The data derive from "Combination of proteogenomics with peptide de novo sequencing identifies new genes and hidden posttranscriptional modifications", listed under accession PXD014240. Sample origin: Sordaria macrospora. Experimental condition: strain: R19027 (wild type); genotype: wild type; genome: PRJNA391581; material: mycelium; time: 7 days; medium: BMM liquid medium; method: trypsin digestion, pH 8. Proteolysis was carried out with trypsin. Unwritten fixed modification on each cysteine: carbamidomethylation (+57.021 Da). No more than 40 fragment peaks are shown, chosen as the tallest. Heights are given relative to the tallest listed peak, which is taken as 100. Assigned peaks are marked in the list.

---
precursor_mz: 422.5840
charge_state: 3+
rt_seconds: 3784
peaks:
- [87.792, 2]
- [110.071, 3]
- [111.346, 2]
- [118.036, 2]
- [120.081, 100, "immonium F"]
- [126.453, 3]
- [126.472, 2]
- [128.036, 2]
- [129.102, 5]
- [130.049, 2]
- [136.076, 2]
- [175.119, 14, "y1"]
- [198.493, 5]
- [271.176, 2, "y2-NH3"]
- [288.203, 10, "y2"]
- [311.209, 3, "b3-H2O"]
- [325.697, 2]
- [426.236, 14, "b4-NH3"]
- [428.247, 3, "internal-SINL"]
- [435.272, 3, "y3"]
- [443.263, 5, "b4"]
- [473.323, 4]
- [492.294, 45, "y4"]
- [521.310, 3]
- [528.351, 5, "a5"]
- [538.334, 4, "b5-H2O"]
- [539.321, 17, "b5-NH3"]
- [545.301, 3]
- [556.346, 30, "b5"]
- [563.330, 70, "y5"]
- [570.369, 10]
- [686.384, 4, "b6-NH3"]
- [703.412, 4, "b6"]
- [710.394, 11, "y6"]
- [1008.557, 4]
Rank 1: KSINLFAGFLR (prob. 0.99)
Explained intensity: 86%
Bonds covered: 7 of 10
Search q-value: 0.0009
From protein: FAS1 domain-containing protein (SMACR_05783, A0A8S8ZEW8)
Organism: Sordaria macrospora
Neutral mass: 1264.730 Da
Specificity: one end was not made by the enzyme
Order taken from the database: K1-N4